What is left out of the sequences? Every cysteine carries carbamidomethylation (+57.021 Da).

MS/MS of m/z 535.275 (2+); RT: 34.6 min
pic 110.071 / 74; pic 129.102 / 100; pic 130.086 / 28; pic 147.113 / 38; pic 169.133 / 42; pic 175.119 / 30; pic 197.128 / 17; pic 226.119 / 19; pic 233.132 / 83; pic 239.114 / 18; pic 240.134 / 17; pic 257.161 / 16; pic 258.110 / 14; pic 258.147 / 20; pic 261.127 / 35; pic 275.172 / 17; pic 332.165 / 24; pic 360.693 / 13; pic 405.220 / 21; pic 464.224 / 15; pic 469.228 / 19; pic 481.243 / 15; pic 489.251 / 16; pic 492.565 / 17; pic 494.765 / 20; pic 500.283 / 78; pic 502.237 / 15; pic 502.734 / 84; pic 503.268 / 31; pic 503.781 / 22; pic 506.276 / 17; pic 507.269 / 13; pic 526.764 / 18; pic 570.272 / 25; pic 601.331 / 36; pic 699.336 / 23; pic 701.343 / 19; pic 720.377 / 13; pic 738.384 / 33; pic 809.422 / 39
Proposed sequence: M[Oxidation]LAHTPQQK
ID confidence: confident
Runners-up: none in contention
Modified residues: oxidation on M1
Elemental formula: C45H76N14O14S
Theoretical neutral mass: 1068.5386 Da
Intensity explained: 68%
Neutral mass: 1068.535 Da
Order not shown by the fragments: M1-L2, P6-Q7
Labelled peaks: 147.11 y1 | 275.17 y2 | 500.28 y4 | 601.33 y5 | 738.38 y6 | 809.42 y7 | 405.22 y7^2 | 261.13 b2 | 332.17 b3 | 469.23 b4 | 570.27 b5 | 129.10 y1-H2O | 130.09 y1-NH3 | 257.16 y2-H2O | 258.15 y2-NH3 | 720.38 y6-H2O | 360.69 y6-H2O^2 | 197.13 b2-CH4SO | 506.28 b5-CH4SO | 233.13 a2 | 526.76 precursor-NH3^2 | 226.12 int. PQ | 239.11 int. HT | 464.22 int. HTPQ | 110.07 Imm-H

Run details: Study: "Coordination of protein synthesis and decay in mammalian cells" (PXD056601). The sample comes from Mus musculus. Digestion enzyme: trypsin. For these measurements the instrument was Orbitrap Exploris 480 and fragmentation was done by HCD.